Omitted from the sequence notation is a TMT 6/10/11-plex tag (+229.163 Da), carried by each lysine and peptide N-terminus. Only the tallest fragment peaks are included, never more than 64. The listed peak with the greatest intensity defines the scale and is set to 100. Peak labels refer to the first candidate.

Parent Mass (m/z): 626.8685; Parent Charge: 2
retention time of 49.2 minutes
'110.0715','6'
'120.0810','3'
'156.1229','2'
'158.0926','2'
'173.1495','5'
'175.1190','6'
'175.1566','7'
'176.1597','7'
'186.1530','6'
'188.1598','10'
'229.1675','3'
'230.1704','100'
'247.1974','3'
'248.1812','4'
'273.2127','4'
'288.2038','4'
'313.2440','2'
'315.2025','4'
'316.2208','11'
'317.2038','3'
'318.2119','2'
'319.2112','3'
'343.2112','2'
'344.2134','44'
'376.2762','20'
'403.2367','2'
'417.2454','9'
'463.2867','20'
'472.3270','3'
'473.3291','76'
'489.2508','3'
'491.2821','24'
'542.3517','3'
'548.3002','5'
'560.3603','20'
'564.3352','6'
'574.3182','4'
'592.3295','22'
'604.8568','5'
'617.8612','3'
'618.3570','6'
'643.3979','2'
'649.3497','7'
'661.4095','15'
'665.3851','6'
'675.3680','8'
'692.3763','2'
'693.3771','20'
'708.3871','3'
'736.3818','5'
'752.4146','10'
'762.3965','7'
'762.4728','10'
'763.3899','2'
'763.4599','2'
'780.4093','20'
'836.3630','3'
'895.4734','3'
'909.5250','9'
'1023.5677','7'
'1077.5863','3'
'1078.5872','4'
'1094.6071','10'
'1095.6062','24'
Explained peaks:
120.0810 imm. F
230.1704 cleaved tag
316.2208 a1
344.2134 b1
376.2762 y1
463.2867 a2
473.3291 y2
491.2821 b2
542.3517 y3-18
560.3603 y3
564.3352 a3
574.3182 b3-18
592.3295 b3
617.8612 precursor-18(2+)
618.3570 precursor-17(2+)
643.3979 y4-18
661.4095 y4
665.3851 a4
675.3680 b4-18
693.3771 b4
752.4146 a5
762.3965 b5-18
763.3899 b5-17
780.4093 b5
909.5250 y6
Peptide: NFTTSPK, secure, 99%
Mods: only the fixed ones
Calculated monoisotopic mass: 1251.7229 Da
Explained intensity: 70%
Bond coverage: 6 of 6
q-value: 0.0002
Residues whose order the peaks leave open: none

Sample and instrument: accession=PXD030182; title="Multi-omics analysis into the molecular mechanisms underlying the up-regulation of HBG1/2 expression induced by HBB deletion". Sample origin: Homo sapiens. The sample: strain: HUDEP2; material: cells; mixed conditions: wild type and HBB knockout. Protease: trypsin. Note that the data were acquired on LTQ Orbitrap with HCD fragmentation.